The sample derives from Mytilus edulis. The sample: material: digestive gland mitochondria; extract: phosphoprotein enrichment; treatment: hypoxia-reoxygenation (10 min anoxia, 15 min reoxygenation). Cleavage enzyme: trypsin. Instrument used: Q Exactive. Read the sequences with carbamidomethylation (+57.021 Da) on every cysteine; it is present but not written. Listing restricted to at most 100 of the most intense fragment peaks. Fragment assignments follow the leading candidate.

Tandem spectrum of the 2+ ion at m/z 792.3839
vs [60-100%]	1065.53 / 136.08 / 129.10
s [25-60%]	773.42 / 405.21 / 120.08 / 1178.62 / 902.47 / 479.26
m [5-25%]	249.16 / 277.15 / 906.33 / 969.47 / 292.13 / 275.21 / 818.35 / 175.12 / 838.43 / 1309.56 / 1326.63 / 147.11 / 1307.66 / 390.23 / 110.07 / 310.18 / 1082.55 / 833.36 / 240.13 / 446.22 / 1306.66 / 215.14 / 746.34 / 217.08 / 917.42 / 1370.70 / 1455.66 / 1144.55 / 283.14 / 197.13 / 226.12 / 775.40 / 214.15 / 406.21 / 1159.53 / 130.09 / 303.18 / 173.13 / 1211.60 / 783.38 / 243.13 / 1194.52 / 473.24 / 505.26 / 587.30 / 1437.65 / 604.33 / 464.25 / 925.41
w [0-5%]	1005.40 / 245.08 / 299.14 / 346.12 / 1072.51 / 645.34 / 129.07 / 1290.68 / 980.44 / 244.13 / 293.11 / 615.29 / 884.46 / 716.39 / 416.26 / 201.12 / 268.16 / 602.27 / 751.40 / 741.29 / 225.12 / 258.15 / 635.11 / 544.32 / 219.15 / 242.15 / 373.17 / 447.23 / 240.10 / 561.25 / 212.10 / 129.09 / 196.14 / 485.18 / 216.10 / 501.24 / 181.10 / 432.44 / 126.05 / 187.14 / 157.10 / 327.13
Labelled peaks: 147.11 (y(1) +K) | 275.21 (y(2) +K) | 390.23 (y(3) +D) | 505.26 (y(4) +D) | 604.33 (y(5) +V) | 751.40 (y(6) +F) | 838.43 (y(7) +S) | 969.47 (y(8) +M) | 1082.55 (y(9) +L) | 1211.60 (y(10) +E) | 1326.63 (y(11) +D) | 1455.66 (y(12) +E) | 258.15 (b(2) +KE) | 373.17 (b(3) +D) | 615.29 (b(5) +EL) | 746.34 (b(6) +M) | 833.36 (b(7) +S) | 980.44 (b(8) +F) | 1194.52 (b(10) +VD) | 1309.56 (b(11) +D) | 1437.65 (b(12) +K) | 129.10 (y(1)-18) | 130.09 (y(1)-17) | 587.30 (y(5)-17) | 1065.53 (y(9)-17) | 240.13 (b(2)-18) | 485.18 (b(4)-17) | 783.38 (parent-18^2) | 120.08 (imm F)
Sequences that fit: {"KEDELMSFVDDKK": 0.99}
Calculated mass: 1582.7549 Da; Precursor mass error: -1.0 ppm; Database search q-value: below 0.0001; From protein: Thioredoxin-related transmembrane protein 1,Thioredoxin-related transmembrane protein 4 (MEDL_69172, A0A8S3VL69); Residues: 88-100; Order not shown by the fragments: none